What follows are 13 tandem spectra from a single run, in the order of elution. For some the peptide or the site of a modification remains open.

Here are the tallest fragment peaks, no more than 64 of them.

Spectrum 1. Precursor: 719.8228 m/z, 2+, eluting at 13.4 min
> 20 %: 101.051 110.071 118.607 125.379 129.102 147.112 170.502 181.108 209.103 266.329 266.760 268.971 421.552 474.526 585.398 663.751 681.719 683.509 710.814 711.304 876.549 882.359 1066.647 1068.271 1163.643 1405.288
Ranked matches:
#1 HAIDHGSEMDQAK (uncertain, 60%)
Measured neutral mass: 1437.631 Da
Assigned peaks: {"H immonium": 110.071, "y1-H2O+": 129.102, "y1+": 147.112, "a2+": 181.108, "b2+": 209.103, "precursor-H2O++": 710.814, "precursor-NH3++": 711.304}

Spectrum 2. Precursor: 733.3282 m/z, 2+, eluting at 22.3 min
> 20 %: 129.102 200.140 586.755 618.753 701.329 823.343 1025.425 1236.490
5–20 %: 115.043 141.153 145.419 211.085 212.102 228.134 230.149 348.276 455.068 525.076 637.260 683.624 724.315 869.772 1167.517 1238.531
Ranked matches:
#1 KTPNSDSWM(ox)NNR (probable, 90%)
Measured neutral mass: 1464.642 Da
Assigned peaks: {"b2+": 230.149, "y10-CH4SO++": 586.755, "y10++": 618.753, "b11-H2O++": 637.260, "precursor-CH4SO++": 701.329, "precursor-H2O++": 724.315, "y6+": 823.343, "y8+": 1025.425, "y10+": 1236.490}

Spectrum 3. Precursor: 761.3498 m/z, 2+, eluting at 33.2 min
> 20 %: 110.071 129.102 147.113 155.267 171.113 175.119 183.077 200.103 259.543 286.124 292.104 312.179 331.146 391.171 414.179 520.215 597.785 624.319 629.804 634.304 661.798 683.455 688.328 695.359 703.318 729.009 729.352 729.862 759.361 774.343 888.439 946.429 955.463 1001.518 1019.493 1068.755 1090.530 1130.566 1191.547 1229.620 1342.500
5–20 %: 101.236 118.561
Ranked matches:
#1 AQMTAM(ox)LAM(ox)TQHR (secure, 99%)
Measured neutral mass: 1520.685 Da
Assigned peaks: {"H immonium": 110.071, "y1+": 175.119, "b2-NH3+": 183.077, "b2+": 200.103, "y2+": 312.179, "b3+": 331.146, "b4-H2O+": 414.179, "y11-CH4SO++": 629.804, "y11++": 661.798, "y5+": 688.328, "y6-CH4SO+": 695.359, "precursor-CH4SO++": 729.352, "y6+": 759.361, "y8+": 1019.493, "y9+": 1090.530, "y10+": 1191.547}

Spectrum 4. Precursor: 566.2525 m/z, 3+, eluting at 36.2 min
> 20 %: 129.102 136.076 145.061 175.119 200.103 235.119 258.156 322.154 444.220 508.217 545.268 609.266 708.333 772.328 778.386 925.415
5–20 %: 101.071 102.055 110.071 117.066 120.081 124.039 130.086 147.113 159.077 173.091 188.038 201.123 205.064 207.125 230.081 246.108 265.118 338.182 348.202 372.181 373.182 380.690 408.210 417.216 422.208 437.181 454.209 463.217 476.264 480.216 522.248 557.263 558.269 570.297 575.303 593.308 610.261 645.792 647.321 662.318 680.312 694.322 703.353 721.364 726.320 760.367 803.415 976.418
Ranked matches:
#1 SGTPHLQGM(ox)YTADM(ox)R (secure, 99%)
Measured neutral mass: 1695.736 Da
Assigned peaks: {"Q immonium": 101.071, "H immonium": 110.071, "a2+": 117.066, "Y immonium": 136.076, "b2+": 145.061, "GT internal": 159.077, "TA internal": 173.091, "y1+": 175.119, "GM(ox) internal": 205.064, "PH-CO internal": 207.125, "PH internal": 235.119, "b3+": 246.108, "y2-CH4SO+": 258.156, "YT internal": 265.118, "y2+": 322.154, "PHL internal": 348.202, "y3-CH4SO+": 373.182, "b8-H2O++": 380.690, "y3+": 437.181, "y4-CH4SO+": 444.220, "b9-H2O++": 454.209, "b9++": 463.217, "PHLQ internal": 476.264, "b5+": 480.216, "y4+": 508.217, "y5-CH4SO+": 545.268, "b6+": 593.308, "y5+": 609.266, "y12-CH4SO++": 694.322, "b7-H2O+": 703.353, "y6-CH4SO+": 708.333, "b7+": 721.364, "y12++": 726.320, "b8-H2O+": 760.367, "y6+": 772.328, "b8+": 778.386, "b9+": 925.415}

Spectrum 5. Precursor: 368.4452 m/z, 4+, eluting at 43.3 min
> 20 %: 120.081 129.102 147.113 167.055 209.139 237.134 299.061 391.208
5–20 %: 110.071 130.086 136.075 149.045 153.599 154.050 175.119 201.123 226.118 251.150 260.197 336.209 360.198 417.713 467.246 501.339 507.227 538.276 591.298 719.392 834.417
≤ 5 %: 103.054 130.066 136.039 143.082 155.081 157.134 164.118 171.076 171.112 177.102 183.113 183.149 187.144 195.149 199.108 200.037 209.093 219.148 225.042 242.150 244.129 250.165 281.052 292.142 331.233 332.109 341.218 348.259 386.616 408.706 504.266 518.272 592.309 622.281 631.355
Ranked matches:
#1 HVPGFVDKSDELK (secure, 99%)
Measured neutral mass: 1469.752 Da
Assigned peaks: {"H immonium": 110.071, "F immonium": 120.081, "y1-H2O+": 129.102, "y1-NH3+": 130.086, "y1+": 147.113, "PG internal": 155.081, "a2+": 209.139, "b2+": 237.134, "DK internal": 244.129, "y2+": 260.197, "SDE internal": 332.109, "y6++": 360.198, "b4+": 391.208, "y7-H2O++": 408.706, "y7++": 417.713, "y8++": 467.246, "y4+": 504.266, "b5+": 538.276, "y5+": 591.298, "y6+": 719.392, "y7+": 834.417}

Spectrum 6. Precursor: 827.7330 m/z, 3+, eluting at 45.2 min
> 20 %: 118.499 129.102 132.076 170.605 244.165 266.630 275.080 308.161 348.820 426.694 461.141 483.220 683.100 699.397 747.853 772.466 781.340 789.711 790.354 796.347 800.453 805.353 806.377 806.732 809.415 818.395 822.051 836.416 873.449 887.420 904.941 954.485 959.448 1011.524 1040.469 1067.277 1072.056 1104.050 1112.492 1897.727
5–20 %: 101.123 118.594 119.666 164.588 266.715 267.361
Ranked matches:
#1 NC(cam)GEIVHQQVAEKDVLHEM(ox)TK (probable, 90%)
Measured neutral mass: 2480.177 Da
Assigned peaks: {"y1-H2O+": 129.102, "b2+": 275.080, "b4+": 461.141, "y20+++": 789.711, "b14-NH3++": 796.347, "precursor-NH3+++": 822.051, "y14++": 836.416, "y7+": 873.449, "y15++": 904.941, "y16++": 954.485, "y19-CH4SO++": 1072.056, "y19++": 1104.050}

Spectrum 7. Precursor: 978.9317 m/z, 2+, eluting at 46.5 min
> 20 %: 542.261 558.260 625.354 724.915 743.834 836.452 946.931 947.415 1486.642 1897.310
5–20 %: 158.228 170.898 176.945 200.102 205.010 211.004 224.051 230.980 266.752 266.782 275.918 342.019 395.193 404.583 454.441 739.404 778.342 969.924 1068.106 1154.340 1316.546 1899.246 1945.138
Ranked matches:
#1 AQSDNMSDKWHVYM(ox)TK (uncertain, 45%)
#2 AQSDNM(ox)SDKWHVYMTK (uncertain, 40%)
Measured neutral mass: 1955.849 Da
Assigned peaks for the first candidate: {"b2+": 200.102, "y3+": 395.193, "y4+": 558.260, "y12++": 778.342, "precursor-CH4SO++": 946.931, "precursor-H2O++": 969.924}

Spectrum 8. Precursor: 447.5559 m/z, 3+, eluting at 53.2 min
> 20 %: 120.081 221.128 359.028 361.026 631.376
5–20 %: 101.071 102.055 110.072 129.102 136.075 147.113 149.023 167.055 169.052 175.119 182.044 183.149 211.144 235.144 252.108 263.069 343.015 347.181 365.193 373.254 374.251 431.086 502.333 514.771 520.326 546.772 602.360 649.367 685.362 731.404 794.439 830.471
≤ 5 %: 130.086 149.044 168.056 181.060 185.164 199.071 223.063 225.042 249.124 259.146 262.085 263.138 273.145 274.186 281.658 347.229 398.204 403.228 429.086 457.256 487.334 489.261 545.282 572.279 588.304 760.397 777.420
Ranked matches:
#1 TFDM(ox)VEDIAKR (secure, 99%)
Measured neutral mass: 1339.646 Da
Assigned peaks: {"E immonium": 102.055, "F immonium": 120.081, "y1+": 175.119, "a2+": 221.128, "b2+": 249.124, "y3+": 374.251, "y8-CH4SO++": 457.256, "y4+": 487.334, "y8++": 489.261, "y9-CH4SO++": 514.771, "y9++": 546.772, "y5+": 602.360, "y6+": 731.404, "y7+": 830.471}
Looks chimeric with: HNIPTQEFVVR (3+), giving b2+ 252.108, y2+ 274.186, b3+ 365.193, y3+ 373.254, y4+ 520.326, y5+ 649.367, y6+ 777.420

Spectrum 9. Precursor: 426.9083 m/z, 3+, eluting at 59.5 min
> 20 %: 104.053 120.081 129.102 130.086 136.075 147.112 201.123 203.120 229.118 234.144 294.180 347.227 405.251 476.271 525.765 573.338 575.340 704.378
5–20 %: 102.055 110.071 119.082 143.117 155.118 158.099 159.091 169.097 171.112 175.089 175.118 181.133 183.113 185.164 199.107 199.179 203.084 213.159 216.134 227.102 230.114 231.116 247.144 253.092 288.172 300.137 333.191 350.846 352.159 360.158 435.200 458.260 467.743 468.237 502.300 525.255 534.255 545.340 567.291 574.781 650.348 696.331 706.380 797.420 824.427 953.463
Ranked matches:
#1 KIYPAMVELSK (secure, 99%)
Measured neutral mass: 1277.703 Da
Assigned peaks: {"E immonium": 102.055, "M immonium": 104.053, "y1-H2O+": 129.102, "y1-NH3+": 130.086, "Y immonium": 136.075, "y1+": 147.112, "PA internal": 169.097, "AM-CO internal": 175.089, "LS-H2O internal": 183.113, "LS internal": 201.123, "AM internal": 203.084, "MV-CO internal": 203.120, "y2-H2O+": 216.134, "VE internal": 229.118, "MV internal": 231.116, "y2+": 234.144, "y5++": 288.172, "PAM internal": 300.137, "y3+": 347.227, "MVE internal": 360.158, "b3+": 405.251, "y4-H2O+": 458.260, "y4+": 476.271, "b4+": 502.300, "a5+": 545.340, "y10-NH3++": 567.291, "b5+": 573.338, "y5+": 575.340, "b6+": 704.378, "y6+": 706.380}

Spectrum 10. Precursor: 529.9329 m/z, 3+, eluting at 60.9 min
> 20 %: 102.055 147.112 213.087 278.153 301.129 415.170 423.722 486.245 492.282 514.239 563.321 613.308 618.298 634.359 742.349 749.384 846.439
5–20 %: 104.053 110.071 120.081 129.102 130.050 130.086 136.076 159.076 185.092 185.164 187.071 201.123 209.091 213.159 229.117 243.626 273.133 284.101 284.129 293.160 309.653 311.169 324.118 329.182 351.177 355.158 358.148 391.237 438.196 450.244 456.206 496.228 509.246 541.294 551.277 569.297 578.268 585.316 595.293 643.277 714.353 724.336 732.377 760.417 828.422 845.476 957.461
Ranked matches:
#1 YHGGVVEPDAATLMK (secure, 99%)
Measured neutral mass: 1586.777 Da
Assigned peaks: {"E immonium": 102.055, "M immonium": 104.053, "H immonium": 110.071, "y1-H2O+": 129.102, "y1-NH3+": 130.086, "Y immonium": 136.076, "y1+": 147.112, "DA-CO internal": 159.076, "PD-CO internal": 185.092, "DA internal": 187.071, "VE-CO internal": 201.123, "PD internal": 213.087, "VE internal": 229.117, "a2+": 273.133, "y2+": 278.153, "b2+": 301.129, "HGGV internal": 351.177, "PDAA internal": 355.158, "b3+": 358.148, "y3+": 391.237, "b4+": 415.170, "y8++": 423.722, "PDAAT internal": 456.206, "a5+": 486.245, "y4+": 492.282, "b5-H2O+": 496.228, "b5+": 514.239, "y5+": 563.321, "a6+": 585.316, "b6-H2O+": 595.293, "b6+": 613.308, "y6+": 634.359, "a7+": 714.353, "b7-H2O+": 724.336, "b7+": 742.349, "y7+": 749.384, "y8-H2O+": 828.422, "y8+": 846.439, "y9-H2O+": 957.461}

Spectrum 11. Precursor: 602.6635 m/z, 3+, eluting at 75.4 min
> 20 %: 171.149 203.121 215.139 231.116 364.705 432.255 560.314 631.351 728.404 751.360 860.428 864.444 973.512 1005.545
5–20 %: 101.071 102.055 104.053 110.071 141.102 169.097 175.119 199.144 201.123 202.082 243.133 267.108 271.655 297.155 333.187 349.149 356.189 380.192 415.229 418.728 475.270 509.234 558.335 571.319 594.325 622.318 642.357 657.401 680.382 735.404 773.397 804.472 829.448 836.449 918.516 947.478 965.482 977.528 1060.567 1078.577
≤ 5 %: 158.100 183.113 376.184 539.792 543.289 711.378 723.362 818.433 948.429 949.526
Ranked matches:
#1 LEIEHELLTPAQVSAR (secure, 99%)
Measured neutral mass: 1804.969 Da
Assigned peaks: {"Q immonium": 101.071, "E immonium": 102.055, "H immonium": 110.071, "PA-CO internal": 141.102, "PA internal": 169.097, "y1+": 175.119, "a2+": 215.139, "b2+": 243.133, "EH internal": 267.108, "y5-H2O++": 271.655, "PAQ internal": 297.155, "y3+": 333.187, "y7-NH3++": 356.189, "y7++": 364.705, "b6++": 376.184, "IEH internal": 380.192, "y8++": 415.229, "y4+": 432.255, "EIEH internal": 509.234, "b9++": 539.792, "y5-NH3+": 543.289, "y5+": 560.314, "a5+": 594.325, "b5+": 622.318, "y6+": 631.351, "y7-NH3+": 711.378, "a6+": 723.362, "y7+": 728.404, "b6+": 751.360, "y8+": 829.448, "a7+": 836.449, "b7+": 864.444, "b8+": 977.528, "b9-H2O+": 1060.567, "b9+": 1078.577}
Looks chimeric with: MVLSMAPGLER (2+), giving b2+ 231.116, y5+ 571.319, y6+ 642.357, y7+ 773.397, y8+ 860.428, y9+ 973.512

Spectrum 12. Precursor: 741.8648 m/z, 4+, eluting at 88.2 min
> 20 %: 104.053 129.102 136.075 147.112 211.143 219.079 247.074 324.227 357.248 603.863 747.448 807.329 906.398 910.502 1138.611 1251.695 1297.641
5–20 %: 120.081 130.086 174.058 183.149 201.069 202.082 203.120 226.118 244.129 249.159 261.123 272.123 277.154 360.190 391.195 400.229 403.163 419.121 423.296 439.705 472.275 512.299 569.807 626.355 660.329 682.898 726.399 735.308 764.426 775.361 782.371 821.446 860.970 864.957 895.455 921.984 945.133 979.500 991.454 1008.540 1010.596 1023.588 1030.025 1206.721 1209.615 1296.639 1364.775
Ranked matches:
#1 MDGDKPYVTDNSNYIIDLYFKDPIK (secure, 99%)
Measured neutral mass: 2963.430 Da
Assigned peaks: {"M immonium": 104.053, "F immonium": 120.081, "y1-H2O+": 129.102, "y1-NH3+": 130.086, "Y immonium": 136.075, "y1+": 147.112, "PI-CO internal": 183.149, "NS internal": 202.082, "PI internal": 211.143, "a2+": 219.079, "DK internal": 244.129, "b2+": 247.074, "YI-CO internal": 249.159, "PY internal": 261.123, "YI internal": 277.154, "y3+": 357.248, "PYV internal": 360.190, "NYI internal": 391.195, "b4+": 419.121, "y4+": 472.275, "y8++": 512.299, "y9++": 569.807, "y10++": 626.355, "y11++": 682.898, "y6+": 747.448, "y12++": 764.426, "b7+": 807.329, "y13++": 821.446, "y14++": 864.957, "b8+": 906.398, "y7+": 910.502, "y15++": 921.984, "y24+++": 945.133, "y16++": 979.500, "y8+": 1023.588, "y17++": 1030.025, "y9+": 1138.611, "y20++": 1209.615, "y10+": 1251.695, "y11+": 1364.775}

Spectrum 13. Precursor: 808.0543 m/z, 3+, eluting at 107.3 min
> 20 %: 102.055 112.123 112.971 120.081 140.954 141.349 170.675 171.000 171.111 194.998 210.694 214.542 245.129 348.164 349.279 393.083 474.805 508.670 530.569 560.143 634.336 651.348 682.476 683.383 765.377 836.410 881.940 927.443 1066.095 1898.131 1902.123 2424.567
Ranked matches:
#1 LHISAEFEGGSEESIAMSGEITK (uncertain, 60%)
Measured neutral mass: 2421.141 Da
Assigned peaks: {"E immonium": 102.055, "F immonium": 120.081, "y6+": 634.336, "b6+": 651.348, "y7+": 765.377, "y8+": 836.410, "b8+": 927.443}

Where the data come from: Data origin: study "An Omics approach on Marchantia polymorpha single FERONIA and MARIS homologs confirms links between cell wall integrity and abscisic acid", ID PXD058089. The sample comes from Marchantia polymorpha. Experimental condition: run type: fraction series; material: thallus with rhizoids; pooled conditions: Tak-1, Tak-2, Mpfer-1, Mpmri-1; extract: strong cation exchange fractionation; fraction: SCX fraction 8. The peptides come from proteins digested with trypsin. MS2 spectra: HCD, acquired on Q Exactive Plus.